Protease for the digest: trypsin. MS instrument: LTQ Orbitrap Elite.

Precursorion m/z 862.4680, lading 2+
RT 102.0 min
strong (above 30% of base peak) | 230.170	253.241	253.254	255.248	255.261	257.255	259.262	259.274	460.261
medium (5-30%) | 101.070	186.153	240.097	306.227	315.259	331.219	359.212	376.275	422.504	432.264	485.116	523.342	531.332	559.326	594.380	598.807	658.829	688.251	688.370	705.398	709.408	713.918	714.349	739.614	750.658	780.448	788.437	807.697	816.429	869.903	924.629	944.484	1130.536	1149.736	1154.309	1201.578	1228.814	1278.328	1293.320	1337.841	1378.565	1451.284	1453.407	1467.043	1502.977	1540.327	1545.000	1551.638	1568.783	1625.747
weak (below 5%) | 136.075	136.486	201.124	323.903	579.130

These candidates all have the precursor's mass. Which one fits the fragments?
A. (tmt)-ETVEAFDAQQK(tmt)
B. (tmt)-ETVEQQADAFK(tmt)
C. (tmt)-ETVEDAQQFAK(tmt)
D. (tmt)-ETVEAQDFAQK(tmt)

Option B.

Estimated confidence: 0.99
Peaks accounted for: 230.17: tag ion, 460.26: b(2), 359.21: b(1), 594.38: y(3), 688.37: b(4), 559.33: b(3), 376.28: y(1), 816.43: b(5), 331.22: a(1), 1130.54: b(8), 523.34: y(2), 531.33: a(3), 709.41: y(4), 1201.58: b(9), 944.48: b(6), 432.26: a(2), 788.44: a(5), 780.45: y(5), 101.07: imm. Q